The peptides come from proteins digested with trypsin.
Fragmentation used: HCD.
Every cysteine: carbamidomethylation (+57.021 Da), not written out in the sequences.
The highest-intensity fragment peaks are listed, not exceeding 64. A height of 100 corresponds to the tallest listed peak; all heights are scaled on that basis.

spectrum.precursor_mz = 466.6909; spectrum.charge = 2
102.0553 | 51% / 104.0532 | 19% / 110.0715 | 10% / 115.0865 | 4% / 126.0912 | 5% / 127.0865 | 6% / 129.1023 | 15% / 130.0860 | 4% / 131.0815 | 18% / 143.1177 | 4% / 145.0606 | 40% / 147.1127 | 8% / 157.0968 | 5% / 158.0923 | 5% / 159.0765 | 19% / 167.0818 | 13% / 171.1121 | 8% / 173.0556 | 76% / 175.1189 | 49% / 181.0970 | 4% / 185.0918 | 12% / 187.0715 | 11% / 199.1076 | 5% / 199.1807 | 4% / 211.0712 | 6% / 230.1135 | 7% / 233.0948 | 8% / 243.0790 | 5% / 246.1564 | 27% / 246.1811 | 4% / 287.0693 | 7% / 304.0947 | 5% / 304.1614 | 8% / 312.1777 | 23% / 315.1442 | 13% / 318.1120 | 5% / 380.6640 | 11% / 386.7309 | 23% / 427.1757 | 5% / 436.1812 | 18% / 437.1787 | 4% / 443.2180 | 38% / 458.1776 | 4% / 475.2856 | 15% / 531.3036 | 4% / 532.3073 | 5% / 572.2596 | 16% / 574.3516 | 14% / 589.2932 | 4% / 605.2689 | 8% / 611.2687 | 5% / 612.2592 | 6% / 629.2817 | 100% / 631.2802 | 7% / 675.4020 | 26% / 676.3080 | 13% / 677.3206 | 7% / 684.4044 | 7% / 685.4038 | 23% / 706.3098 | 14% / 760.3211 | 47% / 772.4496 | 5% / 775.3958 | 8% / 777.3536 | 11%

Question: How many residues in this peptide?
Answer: Length: 7 residues.

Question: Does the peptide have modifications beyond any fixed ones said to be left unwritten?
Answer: Yes, report carbamylation on the N-terminus.

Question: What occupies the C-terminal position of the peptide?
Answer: That is arginine (R).

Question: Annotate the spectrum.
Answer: imm(E) at 102.0553, imm(M) at 104.0532, imm(H) at 110.0715, a1 at 145.0606, y1-17 at 158.0923, int GE-28 at 159.0765, b1 at 173.0556, y1 at 175.1189, int GE at 187.0715, b2 at 304.0947, y2 at 312.1777, y5^2+ at 315.1442, int MGE at 318.1120, y6^2+ at 380.6640, y3 at 443.2180, precursor-17^2+ at 458.1776, y4 at 572.2596, y5-18 at 611.2687, y5-17 at 612.2592, y5 at 629.2817, y6 at 760.3211

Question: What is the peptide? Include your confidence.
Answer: [Carbamyl]-EMGEMHR (confidence 99%)

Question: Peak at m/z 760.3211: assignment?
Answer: Peak at m/z 760.3211, assigned y6: the last 6 residues (MGEMHR), charge 1+.